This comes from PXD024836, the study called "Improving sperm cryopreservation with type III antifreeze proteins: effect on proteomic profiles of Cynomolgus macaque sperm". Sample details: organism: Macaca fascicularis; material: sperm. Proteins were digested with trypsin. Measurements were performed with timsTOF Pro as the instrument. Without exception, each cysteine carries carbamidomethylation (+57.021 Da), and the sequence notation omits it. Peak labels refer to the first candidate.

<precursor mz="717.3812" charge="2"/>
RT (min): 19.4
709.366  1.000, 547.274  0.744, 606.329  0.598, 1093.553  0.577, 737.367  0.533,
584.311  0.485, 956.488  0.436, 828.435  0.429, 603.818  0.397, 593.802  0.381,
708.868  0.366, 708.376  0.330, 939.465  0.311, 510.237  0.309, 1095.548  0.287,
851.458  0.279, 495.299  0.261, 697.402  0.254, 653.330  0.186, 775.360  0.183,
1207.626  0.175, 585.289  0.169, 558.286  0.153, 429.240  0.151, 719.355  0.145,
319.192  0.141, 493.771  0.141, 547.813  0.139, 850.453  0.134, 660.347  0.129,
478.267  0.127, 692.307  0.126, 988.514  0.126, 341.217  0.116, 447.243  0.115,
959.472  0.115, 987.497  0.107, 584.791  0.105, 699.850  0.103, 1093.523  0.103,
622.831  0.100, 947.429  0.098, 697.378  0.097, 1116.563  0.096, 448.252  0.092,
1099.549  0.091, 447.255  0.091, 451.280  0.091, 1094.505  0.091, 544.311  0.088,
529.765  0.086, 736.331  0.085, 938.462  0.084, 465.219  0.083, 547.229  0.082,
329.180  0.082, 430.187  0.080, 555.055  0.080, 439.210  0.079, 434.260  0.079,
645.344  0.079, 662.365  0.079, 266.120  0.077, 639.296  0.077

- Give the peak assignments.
  y(3) +ATK 319.192, y(4) +Q 447.255, y(5) +H 584.311, y(6) +L 697.402, y(7) +M 828.435, y(8) +Q 956.488, y(9) +H 1093.553, y(9)++ 547.274, y(10)++ +I 603.818, y(11)++ +L 660.347, b(3) +NLI 341.217, b(4) +H 478.267, b(5) +Q 606.329, b(6) +M 737.367, b(7) +L 850.453, b(8) +H 987.497, b(9)++ +Q 558.286, b(10)++ +A 593.802, y(4)-H2O 429.240, y(8)-H2O 938.462, y(8)-NH3 939.465, b(6)-H2O 719.355, b(10)-H2O++ 584.791, b(10)-NH3++ 585.289, prec-H2O++ 708.376, prec-NH3++ 708.868, HQ internal 266.120

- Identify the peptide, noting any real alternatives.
  #1 NLIHQMLHQATK (99%)

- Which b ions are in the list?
  b3, b4, b5, b6, b7, b8, b9 and b10.

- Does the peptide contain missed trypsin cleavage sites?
  It has none.